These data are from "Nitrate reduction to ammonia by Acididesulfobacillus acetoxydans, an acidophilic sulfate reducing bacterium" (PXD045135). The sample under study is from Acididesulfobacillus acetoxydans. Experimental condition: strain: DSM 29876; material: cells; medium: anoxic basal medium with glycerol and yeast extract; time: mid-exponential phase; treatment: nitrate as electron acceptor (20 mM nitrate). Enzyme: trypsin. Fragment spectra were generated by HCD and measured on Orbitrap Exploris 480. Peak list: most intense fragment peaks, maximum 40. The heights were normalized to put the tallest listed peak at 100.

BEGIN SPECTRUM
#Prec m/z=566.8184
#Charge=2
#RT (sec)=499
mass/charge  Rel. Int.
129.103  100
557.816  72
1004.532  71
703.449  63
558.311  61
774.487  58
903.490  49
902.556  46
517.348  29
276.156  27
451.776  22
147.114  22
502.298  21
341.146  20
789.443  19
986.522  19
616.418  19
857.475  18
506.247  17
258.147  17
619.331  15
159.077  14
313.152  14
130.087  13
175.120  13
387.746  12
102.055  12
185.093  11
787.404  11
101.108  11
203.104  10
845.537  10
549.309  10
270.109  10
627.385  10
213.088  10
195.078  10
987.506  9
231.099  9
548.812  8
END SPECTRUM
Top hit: KTNGLLTEEK
Certainty: confident
Monoisotopic mass: 1131.6136 Da
Precursor mass error: +7.7 ppm
Matched intensity: 51%
Bonds covered: 7 of 9
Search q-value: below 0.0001
Residues whose order the peaks leave open: G4-L5, T7-E8
Interpreted peaks: 147.114 = y1 | 276.156 = y2 | 506.247 = y4 | 619.331 = y5 | 789.443 = y7 | 903.490 = y8 | 1004.532 = y9 | 627.385 = b6 | 857.475 = b8 | 986.522 = b9 | 129.103 = y1-H2O | 130.087 = y1-NH3 | 258.147 = y2-H2O | 987.506 = y9-NH3 | 101.108 = a1 | 557.816 = p-H2O(2+) | 102.055 = immonium E
Probable co-eluting peptide: ETGAASVTLKR, charge 2, m/z 566.82; its peaks: 175.120 = y1 | 231.099 = b2 | 517.348 = y4 | 616.418 = y5 | 703.449 = y6 | 774.487 = y7